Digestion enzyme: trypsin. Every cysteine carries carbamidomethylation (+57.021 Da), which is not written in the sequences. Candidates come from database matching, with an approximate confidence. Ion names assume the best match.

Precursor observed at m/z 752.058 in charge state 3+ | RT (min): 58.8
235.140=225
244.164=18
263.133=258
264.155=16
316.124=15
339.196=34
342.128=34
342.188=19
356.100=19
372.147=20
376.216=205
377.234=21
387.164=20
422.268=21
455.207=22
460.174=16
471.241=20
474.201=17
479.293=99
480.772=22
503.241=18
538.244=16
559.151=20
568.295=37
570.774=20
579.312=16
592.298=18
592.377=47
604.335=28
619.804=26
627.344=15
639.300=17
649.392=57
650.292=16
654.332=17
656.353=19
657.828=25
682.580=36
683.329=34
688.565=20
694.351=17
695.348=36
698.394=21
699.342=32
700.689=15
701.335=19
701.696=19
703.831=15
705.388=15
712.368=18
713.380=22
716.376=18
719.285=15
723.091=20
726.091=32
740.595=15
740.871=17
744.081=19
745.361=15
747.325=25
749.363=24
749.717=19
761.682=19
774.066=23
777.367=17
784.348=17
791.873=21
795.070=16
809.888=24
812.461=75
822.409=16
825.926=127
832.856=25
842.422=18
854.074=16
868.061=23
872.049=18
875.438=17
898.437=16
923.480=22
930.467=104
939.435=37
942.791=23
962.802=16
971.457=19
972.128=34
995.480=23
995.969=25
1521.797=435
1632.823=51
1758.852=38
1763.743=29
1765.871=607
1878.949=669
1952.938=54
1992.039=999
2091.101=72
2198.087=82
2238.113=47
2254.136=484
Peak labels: 422.268 [y3+ +FKK], 479.293 [y4+ +G], 592.377 [y5+ +I], 649.392 [y6+ +G], 812.461 [y7+ +Y], 592.298 [y10++ +NEQ], 1521.797 [y13+ +PIQ], 825.926 [y14++ +E], 1765.871 [y15+ +D], 1878.949 [y16+ +L], 1992.039 [y17+ +I], 2091.101 [y18+ +V], 263.133 [b2+ +YV], 376.216 [b3+ +I], 604.335 [b5+ +LD], 923.480 [y8-NH3+], 1632.823 [y14-H2O+], 1758.852 [b15-NH3+], 235.140 [a2+], 342.128 [int. DEP], 372.147 [int. QNE], 455.207 [int. LDEP], 471.241 [int. ILDE]
ID: YVILDEPIQNEQYGIGFKK, probability 99%
Mods: none | Formula: C105H160N24O31 | Share of listed intensity explained: 65% | Cleavages seen: 12 of 18